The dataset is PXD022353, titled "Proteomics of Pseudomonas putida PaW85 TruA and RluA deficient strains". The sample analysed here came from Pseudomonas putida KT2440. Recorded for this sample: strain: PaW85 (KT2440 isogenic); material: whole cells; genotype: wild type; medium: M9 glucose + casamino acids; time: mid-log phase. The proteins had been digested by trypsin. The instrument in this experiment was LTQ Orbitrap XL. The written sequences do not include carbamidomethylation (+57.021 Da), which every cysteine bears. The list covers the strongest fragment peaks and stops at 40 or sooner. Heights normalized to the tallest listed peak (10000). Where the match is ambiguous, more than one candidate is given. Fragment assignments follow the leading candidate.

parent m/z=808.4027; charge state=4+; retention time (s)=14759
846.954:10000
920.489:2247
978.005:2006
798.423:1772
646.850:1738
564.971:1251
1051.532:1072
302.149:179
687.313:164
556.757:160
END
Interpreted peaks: 646.850: y10^2, 798.423: y13^2, 846.954: y14^2, 564.971: y14^3, 920.489: y15^2, 978.005: y16^2, 1051.532: y17^2, 556.757: b11-NH3^2, 687.313: b13-H2O^2, 302.149: int FPG
Peptide candidates:
  QMAKEEGVANAFDFPGFVPAYIRPLFCR, tentative, 60%
  something else, tentative, 40%